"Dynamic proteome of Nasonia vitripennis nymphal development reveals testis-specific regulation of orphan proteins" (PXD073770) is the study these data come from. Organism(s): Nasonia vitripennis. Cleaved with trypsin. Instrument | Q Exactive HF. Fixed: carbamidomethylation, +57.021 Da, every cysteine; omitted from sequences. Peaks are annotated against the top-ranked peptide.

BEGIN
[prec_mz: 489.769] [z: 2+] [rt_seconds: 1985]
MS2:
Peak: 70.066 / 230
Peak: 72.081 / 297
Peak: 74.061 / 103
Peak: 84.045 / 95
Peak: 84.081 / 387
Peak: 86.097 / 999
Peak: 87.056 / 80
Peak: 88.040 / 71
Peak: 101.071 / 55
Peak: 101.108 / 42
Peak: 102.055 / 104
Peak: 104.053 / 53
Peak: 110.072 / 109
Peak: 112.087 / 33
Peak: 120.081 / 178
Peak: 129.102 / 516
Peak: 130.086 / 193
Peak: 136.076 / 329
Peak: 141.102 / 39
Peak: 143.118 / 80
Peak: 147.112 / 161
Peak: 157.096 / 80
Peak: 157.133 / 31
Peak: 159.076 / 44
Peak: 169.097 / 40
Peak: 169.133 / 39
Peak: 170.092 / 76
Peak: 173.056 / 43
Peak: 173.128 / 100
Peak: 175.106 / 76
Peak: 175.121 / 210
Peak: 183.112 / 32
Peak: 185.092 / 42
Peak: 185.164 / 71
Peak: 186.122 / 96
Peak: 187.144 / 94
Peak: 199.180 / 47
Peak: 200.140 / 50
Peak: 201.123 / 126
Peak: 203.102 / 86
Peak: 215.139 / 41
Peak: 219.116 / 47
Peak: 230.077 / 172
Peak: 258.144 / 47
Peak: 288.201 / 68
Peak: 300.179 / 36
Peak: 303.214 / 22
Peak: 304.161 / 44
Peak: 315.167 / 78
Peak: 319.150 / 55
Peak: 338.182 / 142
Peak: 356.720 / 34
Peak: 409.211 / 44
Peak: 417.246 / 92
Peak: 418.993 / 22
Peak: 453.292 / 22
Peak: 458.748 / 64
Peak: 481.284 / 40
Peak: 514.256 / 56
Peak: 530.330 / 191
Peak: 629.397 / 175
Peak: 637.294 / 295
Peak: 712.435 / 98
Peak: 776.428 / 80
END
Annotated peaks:
  175.121 y1
  304.161 y2
  417.246 y3
  530.330 y4
  629.397 y5
  776.428 y6
  203.102 b2
  712.435 y6-CH4SO
  185.092 b2-H2O
  74.061 a1
  175.106 a2
  72.081 immonium V
  84.045 immonium E-H2O
  86.097 immonium L/I
  102.055 immonium E
  104.053 immonium M
  112.087 immonium R-NH3
Match: TTM[Oxidation]VILER
Probability correct: 99%
Mods: oxidation on M3
Elemental formula: C41H75N11O14S
Explained intensity: 37%
Bonds covered: 6 of 7
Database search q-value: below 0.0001
Residues the ladder does not order: none